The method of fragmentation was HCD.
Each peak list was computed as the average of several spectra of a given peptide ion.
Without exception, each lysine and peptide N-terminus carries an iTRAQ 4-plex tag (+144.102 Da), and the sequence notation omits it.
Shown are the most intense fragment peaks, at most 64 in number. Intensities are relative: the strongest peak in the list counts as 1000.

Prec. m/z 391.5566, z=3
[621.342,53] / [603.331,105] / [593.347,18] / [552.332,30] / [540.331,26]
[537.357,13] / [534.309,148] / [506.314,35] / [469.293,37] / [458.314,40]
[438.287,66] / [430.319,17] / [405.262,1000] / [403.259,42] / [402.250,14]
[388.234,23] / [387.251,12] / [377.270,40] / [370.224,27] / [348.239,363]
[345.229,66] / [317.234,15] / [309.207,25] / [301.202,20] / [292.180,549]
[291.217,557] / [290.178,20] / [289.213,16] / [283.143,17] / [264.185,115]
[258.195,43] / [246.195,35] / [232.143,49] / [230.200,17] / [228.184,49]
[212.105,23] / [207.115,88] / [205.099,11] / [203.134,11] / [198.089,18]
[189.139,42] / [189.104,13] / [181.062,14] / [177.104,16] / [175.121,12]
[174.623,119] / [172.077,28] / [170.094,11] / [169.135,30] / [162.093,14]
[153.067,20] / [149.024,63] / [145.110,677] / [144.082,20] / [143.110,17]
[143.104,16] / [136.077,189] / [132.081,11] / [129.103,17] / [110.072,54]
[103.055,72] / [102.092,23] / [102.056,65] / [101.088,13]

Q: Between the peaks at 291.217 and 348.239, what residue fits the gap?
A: A difference of 57.022 is observed; it matches glycine (G), residue mass 57.021.

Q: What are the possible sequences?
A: {"FIESFGGK": "high, 99%"}

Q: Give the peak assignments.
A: y1 291.217; y2 348.239; y2^2 174.623; y3^2 203.134; y4 552.332; b1 292.180; b2 405.262; b3 534.309; b4 621.342; y3-NH3 388.234; b2-H2O 387.251; b4-H2O 603.331; a1 264.185; a2 377.270; a3 506.314; a4 593.347; int(FG-CO) 177.104; int(FG) 205.099; E immonium 102.056; cleaved tag 145.110

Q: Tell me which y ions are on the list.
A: y1, y2, y3 and y4.

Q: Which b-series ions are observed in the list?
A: b1, b2, b3 and b4.